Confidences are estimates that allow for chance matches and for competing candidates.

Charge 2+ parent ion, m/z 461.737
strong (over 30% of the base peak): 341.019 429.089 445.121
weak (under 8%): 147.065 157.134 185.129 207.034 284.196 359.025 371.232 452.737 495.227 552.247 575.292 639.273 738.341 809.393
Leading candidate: IAVSGGSM[+15.9949]GK
How sure: 0.99
Intensity explained: 16%; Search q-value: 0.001; Precursor neutral mass: 921.459 Da; Stretches of unproven order: G6-K10
Assigned peaks: y(7)+ at 639.27; y(8)+ at 738.34; b(2)+ at 185.13; y(6)+ at 552.25; b(3)+ at 284.20; precursor-H2O++ at 452.74; y(9)+ at 809.39; a(2)+ at 157.13; y(5)+ at 495.23; b(4)+ at 371.23

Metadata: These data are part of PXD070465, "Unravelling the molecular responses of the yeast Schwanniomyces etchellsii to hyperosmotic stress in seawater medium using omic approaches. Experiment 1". Experimental condition: organism: Schwanniomyces etchellsii; strain: CECT 11406; material: yeast cells. Protein cleavage by trypsin. Spectra from TripleTOF 6600+.